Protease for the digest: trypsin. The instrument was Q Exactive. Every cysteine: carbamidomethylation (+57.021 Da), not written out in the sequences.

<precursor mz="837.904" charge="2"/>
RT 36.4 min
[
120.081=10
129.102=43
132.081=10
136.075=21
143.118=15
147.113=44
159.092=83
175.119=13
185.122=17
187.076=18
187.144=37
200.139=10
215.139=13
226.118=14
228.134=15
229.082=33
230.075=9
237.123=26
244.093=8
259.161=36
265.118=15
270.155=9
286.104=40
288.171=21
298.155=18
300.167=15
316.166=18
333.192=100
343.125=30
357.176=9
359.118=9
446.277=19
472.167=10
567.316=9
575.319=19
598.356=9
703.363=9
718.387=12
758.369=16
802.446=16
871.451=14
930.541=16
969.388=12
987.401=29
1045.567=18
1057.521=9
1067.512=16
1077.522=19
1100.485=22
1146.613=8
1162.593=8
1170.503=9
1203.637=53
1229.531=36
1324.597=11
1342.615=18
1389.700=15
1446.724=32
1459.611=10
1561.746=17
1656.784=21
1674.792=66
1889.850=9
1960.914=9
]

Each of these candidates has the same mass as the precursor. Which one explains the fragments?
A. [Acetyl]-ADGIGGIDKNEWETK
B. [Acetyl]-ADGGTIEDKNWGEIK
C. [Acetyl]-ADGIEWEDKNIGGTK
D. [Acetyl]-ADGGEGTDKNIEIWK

Option D. b and y ions matched in the spectrum: 7 for A, 8 for B, 6 for C and 20 for D.

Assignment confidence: 99%
Identified fragments:
147.113,y1 +K
333.192,y2 +W
446.277,y3 +I
575.319,y4 +E
802.446,y6 +NI
930.541,y7 +K
1045.567,y8 +D
1146.613,y9 +T
1203.637,y10 +G
1389.700,y12 +GE
1446.724,y13 +G
1561.746,y14 +D
229.082,b2 +[Acetyl]-AD
286.104,b3 +G
343.125,b4 +G
472.167,b5 +E
987.401,b10
1100.485,b11 +I
1229.531,b12 +E
1342.615,b13 +I
129.102,y1-H2O
316.166,y2-NH3
969.388,b10-H2O
1324.597,b13-H2O
1674.792,parent
200.139,internal NI-CO
228.134,internal NI
230.075,internal DGG
244.093,internal GGE
357.176,internal NIE
359.118,internal DGGE
159.092,immonium W